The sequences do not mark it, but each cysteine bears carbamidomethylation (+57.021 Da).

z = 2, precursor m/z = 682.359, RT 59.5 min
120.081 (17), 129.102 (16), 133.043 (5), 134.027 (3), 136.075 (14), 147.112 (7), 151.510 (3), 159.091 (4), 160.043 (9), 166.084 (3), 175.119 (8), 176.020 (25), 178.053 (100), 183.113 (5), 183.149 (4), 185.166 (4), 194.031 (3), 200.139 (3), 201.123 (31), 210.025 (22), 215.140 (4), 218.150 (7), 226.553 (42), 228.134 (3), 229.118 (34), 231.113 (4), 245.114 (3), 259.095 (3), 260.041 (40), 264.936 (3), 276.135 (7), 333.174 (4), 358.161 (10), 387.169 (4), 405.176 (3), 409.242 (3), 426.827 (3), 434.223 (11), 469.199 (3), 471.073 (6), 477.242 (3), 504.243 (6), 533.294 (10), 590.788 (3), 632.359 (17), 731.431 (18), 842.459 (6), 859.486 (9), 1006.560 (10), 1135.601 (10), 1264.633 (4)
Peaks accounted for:
147.112 → y1+ +K
218.150 → y2+ +A
333.174 → y3+ +D
434.223 → y4+ +T
533.294 → y5+ +V
632.359 → y6+ +V
731.431 → y7+ +V
859.486 → y8+ +Q
1006.560 → y9+ +F
1135.601 → y10+ +E
1264.633 → y11+ +E
229.118 → b2+ +VE
358.161 → b3+ +E
129.102 → y1-H2O+
200.139 → y2-H2O+
842.459 → y8-NH3+
201.123 → a2+
405.176 → internal EFQ
504.243 → internal EFQV
120.081 → Imm-F
First choice: VEEFQVVVTDAK
Confidence: 99%
Modified residues: none
Molecular formula: C61H98N14O21
Cleavages seen: 11 of 11
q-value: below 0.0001
Observed mass: 1362.703 Da
Order not shown by the fragments: none

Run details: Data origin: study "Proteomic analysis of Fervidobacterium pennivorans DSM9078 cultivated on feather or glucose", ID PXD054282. Organism(s): Fervidobacterium pennivorans DSM 9078. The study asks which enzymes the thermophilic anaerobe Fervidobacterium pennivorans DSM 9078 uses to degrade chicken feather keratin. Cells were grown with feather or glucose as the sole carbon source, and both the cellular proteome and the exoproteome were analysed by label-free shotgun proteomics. Recorded for this sample: strain: DSM 9078; genome: CP003260. Digested with trypsin. The measurements were made on Orbitrap Exploris 480.